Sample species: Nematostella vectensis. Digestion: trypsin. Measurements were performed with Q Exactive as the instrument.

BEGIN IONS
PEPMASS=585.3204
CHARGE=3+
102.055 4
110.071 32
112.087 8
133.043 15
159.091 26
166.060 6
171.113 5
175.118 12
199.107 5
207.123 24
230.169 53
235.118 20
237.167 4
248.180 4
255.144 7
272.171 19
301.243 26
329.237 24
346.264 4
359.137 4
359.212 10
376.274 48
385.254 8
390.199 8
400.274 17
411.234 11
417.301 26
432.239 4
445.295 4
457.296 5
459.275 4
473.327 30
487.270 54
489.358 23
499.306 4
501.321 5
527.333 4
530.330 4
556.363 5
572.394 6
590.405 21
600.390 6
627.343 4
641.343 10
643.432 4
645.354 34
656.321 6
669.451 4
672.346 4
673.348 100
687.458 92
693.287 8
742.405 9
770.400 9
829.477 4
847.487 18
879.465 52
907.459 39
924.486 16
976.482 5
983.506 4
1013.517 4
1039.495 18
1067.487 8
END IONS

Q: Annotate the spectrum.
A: 673.35: b3; 687.46: y4; 487.27: b2; 230.17: intact tag; 879.47: a5; 376.27: y1; 907.46: b5; 645.35: a3; 110.07: imm(H); 159.09: imm(W); 207.12: int PH-CO; 489.36: y2; 590.41: y3; 235.12: int PH; 1039.50: a6; 847.49: y5; 133.04: imm(C(cam)); 359.21: b1; 770.40: b4; 742.41: a4; 1067.49: b6; 572.39: y3-H2O; 656.32: b3-NH3; 199.11: int PT; 171.11: int PT-CO; 359.14: int C(cam)PT; 829.48: y5-H2O; 102.06: imm(E); 459.28: a2; 669.45: y4-H2O

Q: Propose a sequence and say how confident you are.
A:
* (tmt)-EQWPHC(cam)PTIK(tmt)	very high, 99%

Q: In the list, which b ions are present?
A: b1, b2, b3, b4, b5 and b6.

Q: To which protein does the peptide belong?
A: Peptidase C1A papain C-terminal domain-containing protein (NEMVEDRAFT_v1g191860, A7SNX0), residues 12 to 21.

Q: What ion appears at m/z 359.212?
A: The signal at m/z 359.212 is annotated b1: the first residue (E), charge 1+.

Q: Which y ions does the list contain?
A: y1, y2, y3, y4 and y5.